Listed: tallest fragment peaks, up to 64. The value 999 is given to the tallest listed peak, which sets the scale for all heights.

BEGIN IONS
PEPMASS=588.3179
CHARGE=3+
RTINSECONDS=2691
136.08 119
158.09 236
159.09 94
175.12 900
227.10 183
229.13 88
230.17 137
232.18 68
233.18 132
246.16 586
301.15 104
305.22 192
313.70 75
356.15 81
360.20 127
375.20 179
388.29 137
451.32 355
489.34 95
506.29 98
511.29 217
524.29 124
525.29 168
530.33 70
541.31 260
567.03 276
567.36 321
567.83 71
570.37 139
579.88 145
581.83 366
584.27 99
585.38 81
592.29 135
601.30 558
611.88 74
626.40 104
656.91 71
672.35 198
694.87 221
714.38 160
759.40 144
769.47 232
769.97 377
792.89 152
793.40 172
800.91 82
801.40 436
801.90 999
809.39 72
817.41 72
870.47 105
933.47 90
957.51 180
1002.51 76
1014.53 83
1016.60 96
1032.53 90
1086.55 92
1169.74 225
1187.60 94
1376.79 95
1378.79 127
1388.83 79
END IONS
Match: [TMTpro]-DRTESGVLPEEAR
Confidence: very high, 99%
Lower-ranked matches: n/a
Elemental formula: C67[13C]7H124N20[15N]2O27
Precursor error: +7.8 ppm
Bonds covered: 10 of 12
Source protein: ATP-dependent RNA helicase DDX24 (Ddx24, Q9ESV0)
Location: 292-304
Species: Mus musculus
Fragment annotation: y1 +R 175.12, y2 +A 246.16, y3 +E 375.20, y5 +PE 601.30, y5^2+ 301.15, y6 +L 714.38, y8 +GV 870.47, y9 +S 957.51, y10 +E 1086.55, y11 +T 1187.60, y12^2+ +R 672.35, b7^2+ 525.29, b8^2+ +L 581.83, b10^2+ +PE 694.87, b11^2+ +E 759.40, y1-17 158.09, y2-17 229.13, y5-17 584.27, b6-17 933.47, b7-17 1032.53, internal PEE 356.15, tag ion 305.22

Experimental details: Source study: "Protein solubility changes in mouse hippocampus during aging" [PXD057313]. The sample derives from Mus musculus. Protein digestion was performed with trypsin. Instrument: Orbitrap Exploris 480; fragmentation: HCD.